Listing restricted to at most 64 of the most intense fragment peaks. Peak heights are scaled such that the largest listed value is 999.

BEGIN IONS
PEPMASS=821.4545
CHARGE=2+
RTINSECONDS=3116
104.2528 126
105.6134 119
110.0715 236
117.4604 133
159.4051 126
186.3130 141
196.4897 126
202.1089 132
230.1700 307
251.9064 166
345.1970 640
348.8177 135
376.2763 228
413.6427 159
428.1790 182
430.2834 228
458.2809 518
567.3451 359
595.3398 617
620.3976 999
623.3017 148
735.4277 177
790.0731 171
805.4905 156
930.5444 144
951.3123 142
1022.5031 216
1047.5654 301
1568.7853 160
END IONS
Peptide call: [+229.1629]-DLHPNTDPFK[+229.1629]
Match probability: 99%
Modified residues: a TMT 6/10/11-plex tag on the N-terminus and a TMT 6/10/11-plex tag on K10
Chemical formula: C69[13C]8H118N16[15N]2O21
Monoisotopic mass: 1640.8928 Da
Error: +1.0 ppm
Explained intensity: 69%
Bonds covered: 6 of 9
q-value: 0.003
Protein: Cadherin-13 (CDH13, G1TL92)
Protein positions: 543-552
Organism: Oryctolagus cuniculus
Precursor neutral mass: 1640.894 Da
Residues the ladder does not order: P4-T6, P8-F9
Peaks accounted for:
ion	m/z
y_1	376.2763
y_3	620.3976
y_4	735.4277
y_7	1047.5654
b_1	345.1970
b_2	458.2809
b_3	595.3398
b_7	1022.5031
a_2	430.2834
a_3	567.3451
internal PNTD	428.1790
imm H	110.0715
intact tag	230.1700

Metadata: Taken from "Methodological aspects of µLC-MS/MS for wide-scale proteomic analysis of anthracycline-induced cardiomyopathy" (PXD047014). Organism: Oryctolagus cuniculus. Proteins were digested with trypsin. Mass spectrometer Q Exactive, fragmentation HCD.